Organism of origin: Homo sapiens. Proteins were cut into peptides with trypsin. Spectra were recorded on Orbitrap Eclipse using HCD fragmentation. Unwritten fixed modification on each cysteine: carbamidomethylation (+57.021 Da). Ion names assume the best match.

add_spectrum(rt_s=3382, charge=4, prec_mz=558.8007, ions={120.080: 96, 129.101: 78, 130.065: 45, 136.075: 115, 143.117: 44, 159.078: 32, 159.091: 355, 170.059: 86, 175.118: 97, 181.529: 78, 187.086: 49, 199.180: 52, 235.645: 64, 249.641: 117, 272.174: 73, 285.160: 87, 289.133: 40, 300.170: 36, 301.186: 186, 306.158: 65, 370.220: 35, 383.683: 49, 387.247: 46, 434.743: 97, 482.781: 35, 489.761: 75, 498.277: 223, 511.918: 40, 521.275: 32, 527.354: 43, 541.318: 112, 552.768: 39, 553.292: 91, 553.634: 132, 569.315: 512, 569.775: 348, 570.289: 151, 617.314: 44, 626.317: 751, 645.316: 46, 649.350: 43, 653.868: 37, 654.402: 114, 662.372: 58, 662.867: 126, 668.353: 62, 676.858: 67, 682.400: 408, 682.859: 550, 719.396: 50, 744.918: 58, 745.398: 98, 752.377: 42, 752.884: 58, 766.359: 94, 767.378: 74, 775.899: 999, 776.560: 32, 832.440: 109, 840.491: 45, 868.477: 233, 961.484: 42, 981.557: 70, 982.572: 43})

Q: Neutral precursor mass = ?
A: The m/z less the proton mass (1.00728), all multiplied by 4, is 2231.174 Da.

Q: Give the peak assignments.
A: 175.118 (y1+), 489.761 (y9++), 569.775 (y10++), 626.317 (y11++), 682.859 (y12++), 775.899 (y13++), 832.440 (y14++), 370.220 (b3+), 498.277 (b4+), 249.641 (b4++), 569.315 (b5+), 285.160 (b5++), 682.400 (b6+), 868.477 (b7+), 434.743 (b7++), 981.557 (b8+), 961.484 (y9-NH3+), 617.314 (y11-H2O++), 767.378 (y13-NH3++), 120.080 (b2-NH3++), 541.318 (a5+), 654.402 (a6+), 159.078 (int(TG)), 272.174 (int(IW-CO)), 300.170 (int(IW)), 159.091 (imm W)

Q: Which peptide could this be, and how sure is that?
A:
#1 RVNQAIWLLCTGAREAAFR	0.99